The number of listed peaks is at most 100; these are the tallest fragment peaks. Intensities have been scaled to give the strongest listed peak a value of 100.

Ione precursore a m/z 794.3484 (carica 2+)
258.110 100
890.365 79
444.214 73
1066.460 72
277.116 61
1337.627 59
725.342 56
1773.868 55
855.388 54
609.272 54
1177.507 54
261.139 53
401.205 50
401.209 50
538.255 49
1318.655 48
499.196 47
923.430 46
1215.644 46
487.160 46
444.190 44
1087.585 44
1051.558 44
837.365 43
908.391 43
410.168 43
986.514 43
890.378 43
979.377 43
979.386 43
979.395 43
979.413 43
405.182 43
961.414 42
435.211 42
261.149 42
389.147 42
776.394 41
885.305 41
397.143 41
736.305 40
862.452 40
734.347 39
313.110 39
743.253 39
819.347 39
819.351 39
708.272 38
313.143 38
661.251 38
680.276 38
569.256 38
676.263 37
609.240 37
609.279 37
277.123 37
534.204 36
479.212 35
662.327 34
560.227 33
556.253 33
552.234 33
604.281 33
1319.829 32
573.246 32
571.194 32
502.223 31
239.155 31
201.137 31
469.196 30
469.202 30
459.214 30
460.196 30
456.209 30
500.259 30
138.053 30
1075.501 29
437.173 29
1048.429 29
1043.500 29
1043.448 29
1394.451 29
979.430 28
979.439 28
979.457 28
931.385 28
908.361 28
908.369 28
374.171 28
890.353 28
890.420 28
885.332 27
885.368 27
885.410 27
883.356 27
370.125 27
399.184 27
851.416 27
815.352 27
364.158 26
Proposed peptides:
#1 FEQEMATAASSSSLE | 0.99
Chemical formula: C65H102N16O28S
Calculated monoisotopic mass: 1586.6770 Da
Mass error: +3.3 ppm
Intensity explained: 18%
Explained peaks:
  261.149 y(2)
  277.116 b(2)
  405.182 b(3)
  435.211 y(4)
  609.272 y(6)
  736.305 b(6)
  819.347 b(7)-H2O
  837.365 b(7)
  890.365 b(8)-H2O
  908.391 b(8)
  923.430 y(10)
  961.414 b(9)-H2O
  979.413 b(9)
  1048.429 b(10)-H2O
  1066.460 b(10)

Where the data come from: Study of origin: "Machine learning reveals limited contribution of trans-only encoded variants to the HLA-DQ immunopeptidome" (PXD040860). The sample was sourced from Homo sapiens. The sample: run type: fraction series; strain: IHW09052; material: HLA-homozygous B lymphoblastoid cells; medium: RPMI with 15% fetal bovine serum and sodium pyruvate; extract: HLA-DQ-bound peptides (SPVL3 antibody affinity eluate); fraction: RP-HPLC fraction 19. Peptides analyzed as is, no protease digest. The spectra were recorded on TripleTOF 5600.